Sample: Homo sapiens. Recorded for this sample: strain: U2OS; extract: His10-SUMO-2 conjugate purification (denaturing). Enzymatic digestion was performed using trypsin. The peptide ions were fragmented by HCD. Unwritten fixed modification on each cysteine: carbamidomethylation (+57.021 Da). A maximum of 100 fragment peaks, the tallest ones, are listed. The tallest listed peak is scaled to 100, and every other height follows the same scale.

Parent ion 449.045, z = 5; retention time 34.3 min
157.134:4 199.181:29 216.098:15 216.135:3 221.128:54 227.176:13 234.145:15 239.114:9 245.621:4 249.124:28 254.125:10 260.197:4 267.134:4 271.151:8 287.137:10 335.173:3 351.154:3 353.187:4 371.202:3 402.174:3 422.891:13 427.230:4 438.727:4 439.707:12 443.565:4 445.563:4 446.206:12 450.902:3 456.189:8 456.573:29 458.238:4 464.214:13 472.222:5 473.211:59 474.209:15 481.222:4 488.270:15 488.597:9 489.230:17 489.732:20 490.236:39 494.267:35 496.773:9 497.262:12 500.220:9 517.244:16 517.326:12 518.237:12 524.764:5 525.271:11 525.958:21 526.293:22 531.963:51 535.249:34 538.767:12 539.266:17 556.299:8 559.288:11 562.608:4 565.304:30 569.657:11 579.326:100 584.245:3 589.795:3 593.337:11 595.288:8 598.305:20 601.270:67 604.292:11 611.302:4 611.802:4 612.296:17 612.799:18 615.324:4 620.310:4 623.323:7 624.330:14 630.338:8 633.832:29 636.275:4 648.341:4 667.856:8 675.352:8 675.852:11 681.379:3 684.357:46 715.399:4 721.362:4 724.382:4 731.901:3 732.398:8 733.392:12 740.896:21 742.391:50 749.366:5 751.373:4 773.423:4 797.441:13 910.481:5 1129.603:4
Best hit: TFSQALLLTHHQRIHSHSK (secure)
Mods: none; Theoretical neutral mass: 2240.1927 Da; Explained intensity: 38%; Bonds covered: 12 of 18; Source protein: Zinc finger and SCAN domain-containing protein 26 (ZSCAN26, Q16670); Protein positions: 374-392; Protein's organism: Homo sapiens; Neutral mass: 2240.189 Da
What each peak is:
y2	234.145
y3	371.202
y4	458.238
y8(2+)	496.773
y9	1129.603
y9(2+)	565.304
y10(2+)	633.832
y10(3+)	422.891
y11(2+)	684.357
y11(3+)	456.573
y12(2+)	740.896
y12(3+)	494.267
y13(2+)	797.441
y13(3+)	531.963
y14(3+)	569.657
y15(3+)	593.337
b2	249.124
b4	464.214
b5	535.249
b6	648.341
y2-H2O	216.135
y9-H2O(2+)	556.299
y11-H2O(2+)	675.352
b4-H2O	446.206
b5-H2O	517.244
a2	221.128
int SQA	287.137
int HHQR	559.288
y11-H2O(2+)+i	675.852